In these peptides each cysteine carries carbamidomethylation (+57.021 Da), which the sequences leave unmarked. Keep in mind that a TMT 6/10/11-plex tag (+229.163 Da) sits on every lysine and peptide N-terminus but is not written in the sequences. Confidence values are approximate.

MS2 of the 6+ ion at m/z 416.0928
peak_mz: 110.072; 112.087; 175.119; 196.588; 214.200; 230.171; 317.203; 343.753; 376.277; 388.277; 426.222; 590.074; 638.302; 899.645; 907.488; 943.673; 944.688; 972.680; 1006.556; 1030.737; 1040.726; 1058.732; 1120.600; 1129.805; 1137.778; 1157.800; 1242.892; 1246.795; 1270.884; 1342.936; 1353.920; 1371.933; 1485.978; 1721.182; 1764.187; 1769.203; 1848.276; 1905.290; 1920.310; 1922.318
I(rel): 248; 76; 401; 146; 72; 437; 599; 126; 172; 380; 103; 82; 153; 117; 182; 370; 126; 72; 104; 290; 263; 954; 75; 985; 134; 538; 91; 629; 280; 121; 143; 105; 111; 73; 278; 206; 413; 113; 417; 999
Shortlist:
* KKNVLTNVLRPDNHR: 99%
Elemental formula: C101[13C]12H194N31[15N]3O28 | Calculated monoisotopic mass: 2490.5115 Da | Error: +0.6 ppm | Share of listed intensity explained: 51% | Cleavages seen: 10 of 14 | Protein's organism: Homo sapiens | Measured neutral mass: 2490.513 Da | Residues the ladder does not order: K1-K2, L9-R10, P11-D12, N13-H14
Annotated peaks:
- a4, 1129.805
- b3, 1058.732
- b4, 1157.800
- whole tag, 230.171
- y1, 175.119
- a3, 1030.737
- b5, 1270.884
- b3-H2O, 1040.726
- imm H, 110.072
- y7, 907.488
- y5, 638.302
- b6-H2O, 1353.920
- b2, 944.688
- b7, 1485.978
- b6, 1371.933
- y8, 1006.556
- y3, 426.222
- a5, 1242.892
- imm R-NH3, 112.087
- y9, 1120.600

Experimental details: Material from Homo sapiens was analysed. Conditions of this sample: strain: iPSC line with NKX2-1 GFP and SFTPC tdTomato reporters; material: iPSC-derived alveolar epithelial type 2 cells; genotype: doxycycline-inducible KRAS G12D in AAVS1; extract: whole proteome; tmt mix: doxycycline vs vehicle. Protease used: trypsin. Mass spectrometer: Q Exactive HF-X. The software merged each recognised isotope cluster into one peak at charge 1.